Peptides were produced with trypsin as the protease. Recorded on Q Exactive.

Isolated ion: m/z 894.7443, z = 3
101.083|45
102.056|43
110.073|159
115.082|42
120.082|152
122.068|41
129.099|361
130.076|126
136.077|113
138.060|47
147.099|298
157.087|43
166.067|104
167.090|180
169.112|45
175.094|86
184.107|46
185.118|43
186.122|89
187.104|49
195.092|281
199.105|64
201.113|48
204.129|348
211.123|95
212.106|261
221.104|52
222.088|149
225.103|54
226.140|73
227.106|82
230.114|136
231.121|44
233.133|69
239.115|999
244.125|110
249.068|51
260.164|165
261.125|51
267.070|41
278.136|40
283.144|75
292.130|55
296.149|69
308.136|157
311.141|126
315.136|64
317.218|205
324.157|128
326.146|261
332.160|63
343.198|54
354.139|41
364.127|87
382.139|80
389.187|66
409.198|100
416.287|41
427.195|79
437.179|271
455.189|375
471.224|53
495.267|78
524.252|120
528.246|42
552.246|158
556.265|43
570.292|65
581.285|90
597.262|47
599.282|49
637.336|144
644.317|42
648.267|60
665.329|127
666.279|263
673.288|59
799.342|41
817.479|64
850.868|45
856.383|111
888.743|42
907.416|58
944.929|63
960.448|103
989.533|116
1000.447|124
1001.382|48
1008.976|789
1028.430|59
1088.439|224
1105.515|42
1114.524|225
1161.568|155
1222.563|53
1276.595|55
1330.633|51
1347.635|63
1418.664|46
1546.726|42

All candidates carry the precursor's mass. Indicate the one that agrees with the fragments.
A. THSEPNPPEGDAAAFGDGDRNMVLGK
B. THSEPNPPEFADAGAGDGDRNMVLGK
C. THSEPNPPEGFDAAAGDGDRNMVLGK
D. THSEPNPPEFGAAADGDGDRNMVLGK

D, that is, THSEPNPPEFGAAADGDGDRNMVLGK. The counts of b and y ions that match are 16 for A, 17 for B, 17 for C and 20 for D.

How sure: very strong, 99%
What each peak is:
m/z 102.056: imm. E
m/z 110.073: imm. H
m/z 120.082: imm. F
m/z 186.122: y2-18
m/z 221.104: b2-18
m/z 239.115: b2
m/z 308.136: b3-18
m/z 317.218: y3
m/z 324.157: int PPE
m/z 326.146: b3
m/z 354.139: int HSE
m/z 416.287: y4
m/z 427.195: a4
m/z 437.179: b4-18
m/z 455.189: b4
m/z 471.224: int PPEF
m/z 495.267: y9^2
m/z 528.246: int PPEFG
m/z 552.246: b5
m/z 581.285: y11^2
m/z 597.262: b11^2
m/z 599.282: int PPEFGA
m/z 648.267: b6-18
m/z 666.279: b6
m/z 817.479: y7
m/z 888.743: prec-18^3
m/z 960.448: y19^2
m/z 1008.976: y20^2
m/z 1105.515: y22-18^2
m/z 1114.524: y22^2
m/z 1161.568: y11
m/z 1222.563: y24^2
m/z 1276.595: y12
m/z 1347.635: y13
m/z 1418.664: y14
m/z 1546.726: y16